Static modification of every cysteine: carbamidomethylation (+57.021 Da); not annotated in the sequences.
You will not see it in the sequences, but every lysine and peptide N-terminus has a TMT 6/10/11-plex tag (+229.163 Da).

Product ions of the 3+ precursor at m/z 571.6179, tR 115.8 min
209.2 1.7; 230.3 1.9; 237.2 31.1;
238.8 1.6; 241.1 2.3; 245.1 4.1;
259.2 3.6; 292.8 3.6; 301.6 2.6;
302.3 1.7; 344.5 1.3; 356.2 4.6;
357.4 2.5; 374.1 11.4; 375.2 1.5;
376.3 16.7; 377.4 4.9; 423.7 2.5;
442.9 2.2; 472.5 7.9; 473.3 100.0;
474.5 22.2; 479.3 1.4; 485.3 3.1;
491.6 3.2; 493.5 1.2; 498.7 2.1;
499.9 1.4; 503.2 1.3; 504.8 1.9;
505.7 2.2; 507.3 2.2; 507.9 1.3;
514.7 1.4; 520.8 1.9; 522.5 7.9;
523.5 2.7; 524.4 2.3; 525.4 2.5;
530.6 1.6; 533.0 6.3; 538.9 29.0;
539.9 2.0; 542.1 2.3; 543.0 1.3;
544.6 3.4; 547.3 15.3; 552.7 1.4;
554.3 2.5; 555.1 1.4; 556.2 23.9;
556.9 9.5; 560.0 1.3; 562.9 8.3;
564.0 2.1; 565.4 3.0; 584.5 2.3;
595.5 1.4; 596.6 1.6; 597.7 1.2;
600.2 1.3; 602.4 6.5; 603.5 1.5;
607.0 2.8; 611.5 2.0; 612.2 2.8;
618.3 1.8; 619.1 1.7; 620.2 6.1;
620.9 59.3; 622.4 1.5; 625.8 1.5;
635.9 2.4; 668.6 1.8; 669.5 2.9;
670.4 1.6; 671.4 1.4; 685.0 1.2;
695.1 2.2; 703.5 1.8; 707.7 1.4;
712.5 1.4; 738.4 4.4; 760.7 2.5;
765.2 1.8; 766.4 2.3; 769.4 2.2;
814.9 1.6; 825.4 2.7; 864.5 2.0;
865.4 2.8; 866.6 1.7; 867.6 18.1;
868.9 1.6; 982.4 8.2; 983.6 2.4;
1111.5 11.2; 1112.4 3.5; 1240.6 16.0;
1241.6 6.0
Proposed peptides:
#1 LS[+79.9663]LDEDEEPK, 0.99
PTMs: phosphorylation on S2; Theoretical neutral mass: 1711.8323 Da; Precursor error: -0.3 ppm; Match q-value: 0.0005; Protein match: Adhesion G protein-coupled receptor B2 (Adgrb2, Q8CGM1); Protein positions: 1268-1277; Residues the ladder does not order: L1-D4
Assignments:
237.2	y2++
376.3	y1+
377.4	y1+ isotope
423.7	y5++
442.9	b6-H3PO4++
473.3	y2+
474.5	y2+ isotope
507.3	b7-H3PO4++
525.4	b3-H3PO4+
538.9	precursor-H3PO4+++
547.3	b7-H2O++
556.2	b7++
620.9	b8++
669.5	b9++
738.4	b4+
769.4	b5-H3PO4+
867.6	b5+
982.4	b6+
983.6	b6+ isotope
1111.5	b7+
1112.4	b7+ isotope
1240.6	b8+
1241.6	b8+ isotope

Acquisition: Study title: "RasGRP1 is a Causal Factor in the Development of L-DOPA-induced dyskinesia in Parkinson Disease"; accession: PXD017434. Taxonomy: Mus musculus. Sample details: material: striatum; treatment: L-DOPA; extract: phosphopeptide enrichment (Fe-NTA). The protein sample was treated with trypsin for digestion. Run on Orbitrap Fusion, fragmented with CID. Fragment tolerance: 0.5 m/z.